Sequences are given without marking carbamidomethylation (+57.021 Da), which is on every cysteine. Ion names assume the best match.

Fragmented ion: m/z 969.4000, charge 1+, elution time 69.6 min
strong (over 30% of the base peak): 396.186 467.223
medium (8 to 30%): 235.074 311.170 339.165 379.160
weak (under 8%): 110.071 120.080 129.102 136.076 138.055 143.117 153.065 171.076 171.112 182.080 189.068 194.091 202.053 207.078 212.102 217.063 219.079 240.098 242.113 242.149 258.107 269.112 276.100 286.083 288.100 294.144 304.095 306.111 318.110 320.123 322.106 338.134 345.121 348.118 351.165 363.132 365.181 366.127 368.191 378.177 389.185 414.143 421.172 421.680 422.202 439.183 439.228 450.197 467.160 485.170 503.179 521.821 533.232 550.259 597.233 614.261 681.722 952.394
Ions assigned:
136.076: imm Y
143.117: internal IG-CO
171.112: internal IG
182.080: y_1
207.078: internal M[+15.9949]S-CO
217.063: internal M[+15.9949]S-H2O
219.079: internal AM[+15.9949]
235.074: internal M[+15.9949]S
242.149: internal IGA
269.112: y_2
276.100: internal GAM[+15.9949]
288.100: internal AM[+15.9949]S-H2O
304.095: internal M[+15.9949]SS-H2O
306.111: internal AM[+15.9949]S
311.170: a_3
322.106: internal M[+15.9949]SS
338.134: y_3-H2O
339.165: b_3
363.132: internal GAM[+15.9949]S
368.191: a_4
378.177: b_4-H2O
379.160: b_4-NH3
389.185: internal IGAM[+15.9949]
396.186: b_4
439.183: y_4-CH4SO
439.228: a_5
450.197: b_5-NH3
467.223: b_5
485.170: y_4-H2O
503.179: y_4
550.259: b_6-CH4SO
597.233: b_6-NH3
614.261: b_6
Candidate: [-17.0265]-QNIGAM[+15.9949]SSY, very strong
Calculated mass: 968.3909 Da
Error: +1.8 ppm
Cleavages seen: 6 of 8
Residues whose order the peaks leave open: Q1-I3

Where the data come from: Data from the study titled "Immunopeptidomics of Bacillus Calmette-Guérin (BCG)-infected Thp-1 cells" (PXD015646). Sample conditions: organism: Homo sapiens infected with Mycobacterium bovis BCG; strain: THP-1; material: macrophage-like cells (PMA-differentiated); treatment: infection with BCG-GFP; extract: HLA class I-bound peptides (W6/32 immunoprecipitation); fraction: pooled even HPLC fractions. The peptides were not produced by a protease digestion step. The mass spectrometer was Orbitrap Fusion Lumos.